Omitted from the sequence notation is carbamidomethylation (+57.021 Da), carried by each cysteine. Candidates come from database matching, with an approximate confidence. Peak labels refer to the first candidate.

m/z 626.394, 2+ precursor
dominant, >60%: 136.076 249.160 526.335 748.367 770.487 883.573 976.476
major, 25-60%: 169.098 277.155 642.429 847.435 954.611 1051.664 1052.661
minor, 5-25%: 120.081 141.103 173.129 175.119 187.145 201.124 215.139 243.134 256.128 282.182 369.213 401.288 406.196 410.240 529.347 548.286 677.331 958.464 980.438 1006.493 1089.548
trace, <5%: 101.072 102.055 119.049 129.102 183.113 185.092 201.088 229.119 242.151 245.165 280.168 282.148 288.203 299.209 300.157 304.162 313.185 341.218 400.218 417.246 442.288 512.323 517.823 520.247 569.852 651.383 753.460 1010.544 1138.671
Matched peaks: 101.072 -> immonium Q, 173.129 -> a2, 175.119 -> y1, 183.113 -> b2-H2O, 201.124 -> b2, 256.128 -> int. SPA, 280.168 -> b3-H2O, 282.182 -> int. PAL, 288.203 -> y2, 313.185 -> int. ALQ, 341.218 -> a4, 369.213 -> b4, 401.288 -> y3, 410.240 -> int. PALQ, 442.288 -> y7++, 512.323 -> y4-NH3, 517.823 -> y9-NH3++, 526.335 -> y9++, 529.347 -> y4, 569.852 -> y10++, 642.429 -> y5, 651.383 -> int. PALQLQ, 753.460 -> y6-NH3, 770.487 -> y6, 883.573 -> y7, 954.611 -> y8, 1051.664 -> y9, 1052.661 -> y9 13C
Match: ISPALQLQLLR [firm, 99%]
Modifications: none
Formula: C57H102N16O15
Theoretical neutral mass: 1250.7711 Da
Explained intensity: 43%
Cleavages seen: 10 of 10
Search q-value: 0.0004
Source protein: Accessory gland protein Acp36DE (Acp36DE, Q9V3R1)
Location: 178-188
Taxon: Drosophila melanogaster
Neutral mass: 1250.773 Da
Order taken from the database: none
Probable co-eluting peptide: YLEVAEMLER [z=2] - 277.155 -> b2, 304.162 -> y2, 406.196 -> b3, 417.246 -> y3, 548.286 -> y4, 677.331 -> y5, 748.367 -> y6, 847.435 -> y7, 976.476 -> y8

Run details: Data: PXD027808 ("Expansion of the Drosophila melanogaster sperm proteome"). Sample source (organism): Drosophila melanogaster. The sample: strain: w1118; material: sperm from seminal vesicles; time: 7 days old; medium: cornmeal medium. Proteins were digested with trypsin. Instrument: Q Exactive.